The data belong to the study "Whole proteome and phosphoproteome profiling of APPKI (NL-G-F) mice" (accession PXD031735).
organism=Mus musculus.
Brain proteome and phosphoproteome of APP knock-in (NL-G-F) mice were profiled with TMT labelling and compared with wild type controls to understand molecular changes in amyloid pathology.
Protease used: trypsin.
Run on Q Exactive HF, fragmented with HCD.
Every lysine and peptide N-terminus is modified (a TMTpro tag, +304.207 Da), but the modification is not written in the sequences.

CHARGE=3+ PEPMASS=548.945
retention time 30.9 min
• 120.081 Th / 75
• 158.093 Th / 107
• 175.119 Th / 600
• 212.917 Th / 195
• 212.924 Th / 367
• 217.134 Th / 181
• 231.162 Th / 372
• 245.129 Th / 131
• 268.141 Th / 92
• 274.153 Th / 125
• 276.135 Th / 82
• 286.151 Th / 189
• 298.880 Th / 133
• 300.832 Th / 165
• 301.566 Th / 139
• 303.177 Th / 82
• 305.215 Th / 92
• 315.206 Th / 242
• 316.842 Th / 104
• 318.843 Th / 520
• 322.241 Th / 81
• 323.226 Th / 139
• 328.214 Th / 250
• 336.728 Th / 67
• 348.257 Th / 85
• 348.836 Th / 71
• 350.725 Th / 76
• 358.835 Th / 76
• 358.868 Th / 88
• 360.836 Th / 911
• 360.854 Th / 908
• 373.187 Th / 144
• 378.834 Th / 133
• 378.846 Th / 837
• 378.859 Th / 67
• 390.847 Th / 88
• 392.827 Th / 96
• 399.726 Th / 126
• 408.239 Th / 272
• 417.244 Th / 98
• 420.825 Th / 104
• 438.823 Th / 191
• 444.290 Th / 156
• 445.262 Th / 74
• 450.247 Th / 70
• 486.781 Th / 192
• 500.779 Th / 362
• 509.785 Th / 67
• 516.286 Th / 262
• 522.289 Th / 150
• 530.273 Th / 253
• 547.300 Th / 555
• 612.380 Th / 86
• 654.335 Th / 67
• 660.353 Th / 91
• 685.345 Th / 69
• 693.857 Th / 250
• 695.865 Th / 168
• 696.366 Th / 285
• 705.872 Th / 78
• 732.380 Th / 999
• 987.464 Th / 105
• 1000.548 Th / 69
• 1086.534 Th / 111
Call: RVS[+79.9663]ADGQPFQR
Conf.: 99%
Modified residues: phosphorylation on S3
Monoisotopic mass: 1643.8106 Da
Intensity explained: 38%
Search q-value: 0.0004
Protein's organism: Mus musculus
Observed mass: 1643.813 Da
Stretches of unproven order: V2-D5, G6-Q7
Fragment matches:
* 120.081 = immonium F
* 158.093 = y1-NH3
* 175.119 = y1
* 231.162 = b1(2+)
* 274.153 = y4(2+)
* 286.151 = y2-NH3
* 303.177 = y2
* 305.215 = whole tag
* 315.206 = b3-H3PO4(2+)
* 350.725 = b4-H3PO4(2+)
* 373.187 = internal-QPF
* 408.239 = b5-H3PO4(2+)
* 450.247 = y3
* 500.779 = b7-H3PO4(2+)
* 516.286 = precursor-H3PO4(3+)
* 530.273 = y4-NH3
* 547.300 = y4
* 732.380 = y6
* 987.464 = y9-H3PO4
* 1000.548 = b7-H3PO4
* 1086.534 = y10-H3PO4